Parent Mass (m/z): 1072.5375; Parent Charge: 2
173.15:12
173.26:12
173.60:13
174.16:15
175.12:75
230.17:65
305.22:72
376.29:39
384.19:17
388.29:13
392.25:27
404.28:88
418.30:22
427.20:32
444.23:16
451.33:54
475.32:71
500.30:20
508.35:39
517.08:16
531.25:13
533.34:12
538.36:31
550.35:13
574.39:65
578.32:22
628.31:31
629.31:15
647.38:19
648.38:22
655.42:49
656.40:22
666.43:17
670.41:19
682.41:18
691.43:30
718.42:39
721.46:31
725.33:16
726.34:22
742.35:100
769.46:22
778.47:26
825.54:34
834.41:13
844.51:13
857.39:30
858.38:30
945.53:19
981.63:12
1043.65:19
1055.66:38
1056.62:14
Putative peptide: (tmtpro)-VENALNNLDDNPSPGDR - 0.99
Share of listed intensity explained: 38%
Cleavages seen: 11 of 16
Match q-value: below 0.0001
Order taken from the database: L5-N6, N7-D9, P14-D16
Assigned peaks: 742.35 y7, 404.28 b1, 175.12 y1, 305.22 cleaved tag, 376.29 a1, 718.42 b4, 427.20 y4-NH3, 628.31 y6, 857.39 y8, 945.53 b6, 647.38 b3, 444.23 y4, 725.33 y7-NH3, 531.25 y5, 533.34 b2

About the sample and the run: Biological source: Mus musculus. Sample conditions: material: medial prefrontal cortex. enzyme=trypsin. Recorded on Orbitrap Fusion Lumos.